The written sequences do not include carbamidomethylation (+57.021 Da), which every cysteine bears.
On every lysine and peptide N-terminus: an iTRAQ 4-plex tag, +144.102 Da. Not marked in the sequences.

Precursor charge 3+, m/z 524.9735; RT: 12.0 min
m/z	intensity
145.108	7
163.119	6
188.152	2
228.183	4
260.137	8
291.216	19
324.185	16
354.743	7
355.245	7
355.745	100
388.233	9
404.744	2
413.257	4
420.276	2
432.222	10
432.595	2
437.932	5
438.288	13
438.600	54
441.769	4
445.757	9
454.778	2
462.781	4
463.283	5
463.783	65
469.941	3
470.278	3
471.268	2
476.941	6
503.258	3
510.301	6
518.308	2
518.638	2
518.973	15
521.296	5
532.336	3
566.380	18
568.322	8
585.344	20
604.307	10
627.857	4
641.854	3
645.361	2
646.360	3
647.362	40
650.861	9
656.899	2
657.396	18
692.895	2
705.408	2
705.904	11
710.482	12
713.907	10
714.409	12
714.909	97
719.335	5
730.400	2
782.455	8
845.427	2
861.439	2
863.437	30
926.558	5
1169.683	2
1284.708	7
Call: DKDTDKFK
P(correct): 99%
Chemical formula: C59[13C]12H117N15[15N]4O20
Matched intensity: 61%
Bonds covered: 7 of 7
Source protein: Eukaryotic translation initiation factor 4H (EIF4H, Q15056)
Position in protein: 75-82
Taxon: Homo sapiens
What each peak is: y1+ +K (291.216); y2+ +F (438.288); y3+ +K (710.482); y3++ (355.745); y4++ +D (413.257); y5+ +T (926.558); y5++ (463.783); y6++ +D (521.296); y7++ +K (657.396); y7+++ (438.600); b1+ +D (260.137); b2+ +K (532.336); b3+ +D (647.362); b3++ (324.185); b5+ +TD (863.437); b5++ (432.222); b6++ +K (568.322); b7++ +F (641.854); y2-H2O+ (420.276); y4-NH3++ (404.744); y5-H2O++ (454.778); b4-H2O+ (730.400); b5-H2O+ (845.427); prec-H2O+++ (518.973); internal KD (388.233); internal KDTD (604.307); tag ion (145.108)

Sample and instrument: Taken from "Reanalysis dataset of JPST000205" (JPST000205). This sample is of Homo sapiens origin. Experimental condition: strain: HCT116; material: cells; health: colorectal cancer; itraq mix: metastatic clone (116, 117) vs non-metastatic parent clone (114, 115). Cleaved with trypsin. Instrument for these spectra: LTQ Orbitrap Velos.